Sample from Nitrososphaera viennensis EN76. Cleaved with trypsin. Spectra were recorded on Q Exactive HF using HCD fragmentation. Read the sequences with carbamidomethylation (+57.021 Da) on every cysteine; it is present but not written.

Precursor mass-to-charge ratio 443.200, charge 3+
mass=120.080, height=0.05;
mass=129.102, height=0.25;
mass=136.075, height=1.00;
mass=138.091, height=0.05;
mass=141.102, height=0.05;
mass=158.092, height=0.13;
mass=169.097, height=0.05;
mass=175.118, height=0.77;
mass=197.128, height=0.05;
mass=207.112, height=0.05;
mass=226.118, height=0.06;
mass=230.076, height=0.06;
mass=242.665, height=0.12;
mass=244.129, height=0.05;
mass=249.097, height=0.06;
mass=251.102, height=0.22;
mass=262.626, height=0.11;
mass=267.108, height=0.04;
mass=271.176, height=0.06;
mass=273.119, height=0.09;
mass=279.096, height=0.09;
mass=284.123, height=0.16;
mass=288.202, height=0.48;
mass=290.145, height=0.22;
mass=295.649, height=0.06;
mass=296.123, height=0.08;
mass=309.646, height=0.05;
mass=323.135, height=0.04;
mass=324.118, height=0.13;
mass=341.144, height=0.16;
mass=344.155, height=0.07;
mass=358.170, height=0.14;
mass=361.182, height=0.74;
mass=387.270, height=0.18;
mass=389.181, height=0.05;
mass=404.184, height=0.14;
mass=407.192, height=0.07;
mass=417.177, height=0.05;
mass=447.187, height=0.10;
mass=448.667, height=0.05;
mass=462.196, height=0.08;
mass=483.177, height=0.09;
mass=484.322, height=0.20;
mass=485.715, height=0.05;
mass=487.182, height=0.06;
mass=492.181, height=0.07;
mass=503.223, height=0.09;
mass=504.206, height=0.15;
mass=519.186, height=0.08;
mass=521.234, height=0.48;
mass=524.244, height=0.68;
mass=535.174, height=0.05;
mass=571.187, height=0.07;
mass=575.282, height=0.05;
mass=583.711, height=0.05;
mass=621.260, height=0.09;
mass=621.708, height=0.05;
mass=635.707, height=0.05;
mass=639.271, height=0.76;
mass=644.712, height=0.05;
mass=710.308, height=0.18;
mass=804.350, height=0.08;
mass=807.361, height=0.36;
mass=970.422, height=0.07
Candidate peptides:
1) NDKYPADYADR [99%]
Modified residues: none; Molecular formula: C57H82N16O21; Matched intensity: 72%; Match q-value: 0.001; Protein match: Uncharacterized protein (NVIE_016740, A0A060HS03); Location: 1055-1065; Species: Nitrososphaera viennensis; Observed mass: 1326.578 Da; Stretches of unproven order: N1-D2
Annotation:
mass=120.080, height=0.05 = ?;
mass=129.102, height=0.25 = ?;
mass=136.075, height=1.00 = imm. Y;
mass=138.091, height=0.05 = ?;
mass=141.102, height=0.05 = internal PA-CO;
mass=158.092, height=0.13 = y1-NH3+;
mass=169.097, height=0.05 = internal PA;
mass=175.118, height=0.77 = y1+;
mass=197.128, height=0.05 = ?;
mass=207.112, height=0.05 = ?;
mass=226.118, height=0.06 = ?;
mass=230.076, height=0.06 = b2+;
mass=242.665, height=0.12 = ?;
mass=244.129, height=0.05 = internal DK;
mass=249.097, height=0.06 = ?;
mass=251.102, height=0.22 = internal DY-CO;
mass=262.626, height=0.11 = y4++;
mass=267.108, height=0.04 = ?;
mass=271.176, height=0.06 = ?;
mass=273.119, height=0.09 = y2-NH3+;
mass=279.096, height=0.09 = internal DY;
mass=284.123, height=0.16 = internal PAD;
mass=288.202, height=0.48 = ?;
mass=290.145, height=0.22 = y2+;
mass=295.649, height=0.06 = ?;
mass=296.123, height=0.08 = ?;
mass=309.646, height=0.05 = b5++;
mass=323.135, height=0.04 = ?;
mass=324.118, height=0.13 = ?;
mass=341.144, height=0.16 = b3-NH3+;
mass=344.155, height=0.07 = y3-NH3+;
mass=358.170, height=0.14 = b3+;
mass=361.182, height=0.74 = y3+;
mass=387.270, height=0.18 = ?;
mass=389.181, height=0.05 = ?;
mass=404.184, height=0.14 = y7++;
mass=407.192, height=0.07 = internal DKY;
mass=417.177, height=0.05 = ?;
mass=447.187, height=0.10 = internal YPAD;
mass=448.667, height=0.05 = ?;
mass=462.196, height=0.08 = ?;
mass=483.177, height=0.09 = ?;
mass=484.322, height=0.20 = ?;
mass=485.715, height=0.05 = y8++;
mass=487.182, height=0.06 = ?;
mass=492.181, height=0.07 = ?;
mass=503.223, height=0.09 = b4-H2O+;
mass=504.206, height=0.15 = b4-NH3+;
mass=519.186, height=0.08 = ?;
mass=521.234, height=0.48 = b4+;
mass=524.244, height=0.68 = y4+;
mass=535.174, height=0.05 = ?;
mass=571.187, height=0.07 = ?;
mass=575.282, height=0.05 = ?;
mass=583.711, height=0.05 = ?;
mass=621.260, height=0.09 = y5-H2O+;
mass=621.708, height=0.05 = ?;
mass=635.707, height=0.05 = ?;
mass=639.271, height=0.76 = y5+;
mass=644.712, height=0.05 = ?;
mass=710.308, height=0.18 = y6+;
mass=804.350, height=0.08 = b7+;
mass=807.361, height=0.36 = y7+;
mass=970.422, height=0.07 = y8+